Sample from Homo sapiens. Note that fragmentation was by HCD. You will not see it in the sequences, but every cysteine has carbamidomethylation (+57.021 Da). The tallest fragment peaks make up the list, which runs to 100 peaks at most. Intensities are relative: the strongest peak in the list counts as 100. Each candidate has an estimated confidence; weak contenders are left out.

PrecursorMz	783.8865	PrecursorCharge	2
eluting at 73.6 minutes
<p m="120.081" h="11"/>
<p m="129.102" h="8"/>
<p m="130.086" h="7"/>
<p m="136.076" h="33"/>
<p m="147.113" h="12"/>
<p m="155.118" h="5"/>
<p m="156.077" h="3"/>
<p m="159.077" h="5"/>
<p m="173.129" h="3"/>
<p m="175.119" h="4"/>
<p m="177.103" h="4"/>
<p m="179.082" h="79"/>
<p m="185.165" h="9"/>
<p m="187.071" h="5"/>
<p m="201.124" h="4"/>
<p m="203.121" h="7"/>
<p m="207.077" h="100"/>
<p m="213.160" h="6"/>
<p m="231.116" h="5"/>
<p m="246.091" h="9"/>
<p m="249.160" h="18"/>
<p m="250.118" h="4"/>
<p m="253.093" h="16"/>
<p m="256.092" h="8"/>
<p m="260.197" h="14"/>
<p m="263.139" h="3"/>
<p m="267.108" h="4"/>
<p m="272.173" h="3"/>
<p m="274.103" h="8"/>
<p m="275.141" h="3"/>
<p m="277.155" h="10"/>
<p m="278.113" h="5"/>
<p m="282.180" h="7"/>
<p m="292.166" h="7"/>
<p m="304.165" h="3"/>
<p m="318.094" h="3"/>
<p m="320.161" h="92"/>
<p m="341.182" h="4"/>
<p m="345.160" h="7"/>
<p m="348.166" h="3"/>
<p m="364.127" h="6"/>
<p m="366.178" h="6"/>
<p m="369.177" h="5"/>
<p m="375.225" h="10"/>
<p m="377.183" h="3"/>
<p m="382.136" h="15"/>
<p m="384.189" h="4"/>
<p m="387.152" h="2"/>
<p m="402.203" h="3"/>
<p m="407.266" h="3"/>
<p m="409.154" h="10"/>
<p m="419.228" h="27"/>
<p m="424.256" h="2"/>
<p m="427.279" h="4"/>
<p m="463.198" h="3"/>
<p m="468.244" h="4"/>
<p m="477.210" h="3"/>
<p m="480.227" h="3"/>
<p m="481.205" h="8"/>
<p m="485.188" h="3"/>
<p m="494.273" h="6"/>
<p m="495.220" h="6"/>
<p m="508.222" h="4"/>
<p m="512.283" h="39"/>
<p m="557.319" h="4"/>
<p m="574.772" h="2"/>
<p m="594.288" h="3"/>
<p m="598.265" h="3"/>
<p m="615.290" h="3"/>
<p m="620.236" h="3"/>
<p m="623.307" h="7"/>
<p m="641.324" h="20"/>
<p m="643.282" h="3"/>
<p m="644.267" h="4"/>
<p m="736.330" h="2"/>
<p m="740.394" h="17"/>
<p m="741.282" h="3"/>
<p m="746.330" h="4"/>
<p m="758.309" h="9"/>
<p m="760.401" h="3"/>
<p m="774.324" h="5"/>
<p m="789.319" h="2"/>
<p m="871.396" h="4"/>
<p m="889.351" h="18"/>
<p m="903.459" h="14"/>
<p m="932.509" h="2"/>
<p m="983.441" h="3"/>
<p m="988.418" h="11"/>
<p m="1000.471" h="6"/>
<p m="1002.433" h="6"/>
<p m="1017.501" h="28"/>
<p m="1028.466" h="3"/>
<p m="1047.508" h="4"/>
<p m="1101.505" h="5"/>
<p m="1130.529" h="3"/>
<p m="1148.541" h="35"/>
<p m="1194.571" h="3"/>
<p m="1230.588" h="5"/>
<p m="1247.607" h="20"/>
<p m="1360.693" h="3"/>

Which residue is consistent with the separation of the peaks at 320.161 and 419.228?
The spacing of 99.067 matches valine (V), whose residue mass is 99.068.

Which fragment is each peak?
147.113 → y(1)+ +K
260.197 → y(2)+ +L
375.225 → y(3)+ +D
512.283 → y(4)+ +H
641.324 → y(5)+ +E
740.394 → y(6)+ +V
903.459 → y(7)+ +Y
1017.501 → y(8)+ +N
1148.541 → y(9)+ +M
574.772 → y(9)++
1247.607 → y(10)+ +V
1360.693 → y(11)+ +I
207.077 → b(1)+ +[Carbamyl]-Y
320.161 → b(2)+ +I
419.228 → b(3)+ +V
129.102 → y(1)-H2O+
130.086 → y(1)-NH3+
494.273 → y(4)-H2O+
1000.471 → y(8)-NH3+
1130.529 → y(9)-H2O+
1230.588 → y(10)-NH3+
179.082 → a(1)+
292.166 → a(2)+
185.165 → int IV-CO
203.121 → int VM-CO
213.160 → int IV
231.116 → int VM
246.091 → int MN
250.118 → int NY-CO
253.093 → int HD
263.139 → int YV
267.108 → int EH
278.113 → int NY
345.160 → int VMN
348.166 → int VEH-H2O
364.127 → int EHD-H2O
366.178 → int VEH
377.183 → int NYV
382.136 → int EHD
409.154 → int MNY
481.205 → int VEHD
495.220 → int EHDL
508.222 → int VMNY
136.076 → imm(Y)

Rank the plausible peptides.
- [Carbamyl]-YIVMNYVEHDLK (prob. 0.99)

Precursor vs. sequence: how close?
Theoretical m/z = 783.8847, thus error = +2.3 ppm.